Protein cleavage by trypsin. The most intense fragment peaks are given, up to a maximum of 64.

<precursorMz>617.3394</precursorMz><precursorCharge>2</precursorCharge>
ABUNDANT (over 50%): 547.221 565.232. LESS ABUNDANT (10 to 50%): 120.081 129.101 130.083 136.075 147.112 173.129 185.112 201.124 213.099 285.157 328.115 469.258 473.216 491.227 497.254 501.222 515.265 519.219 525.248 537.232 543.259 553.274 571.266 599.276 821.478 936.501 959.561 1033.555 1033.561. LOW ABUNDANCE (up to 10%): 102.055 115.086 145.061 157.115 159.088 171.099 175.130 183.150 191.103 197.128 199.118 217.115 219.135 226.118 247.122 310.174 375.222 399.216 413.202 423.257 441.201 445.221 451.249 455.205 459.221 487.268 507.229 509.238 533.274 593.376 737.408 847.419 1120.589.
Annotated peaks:
y1 +K	147.112
y2 +Y	310.174
y3 +L	423.257
y5 +IG	593.376
y7 +DL	821.478
y8 +D	936.501
y9 +P	1033.555
y10 +S	1120.589
b2 +IS	201.124
b4 +PD	413.202
y1-H2O	129.101
a2	173.129
Y immonium	136.075
What it could be:
1. ISPDDLIGLYK [secure, 99%]
Molecular formula: C57H92N12O18
Calculated monoisotopic mass: 1232.6653 Da
Explained intensity: 21%
Backbone bonds with an ion: 8 of 10
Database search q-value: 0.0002
Neutral mass: 1232.664 Da
Termini: one end was not made by the enzyme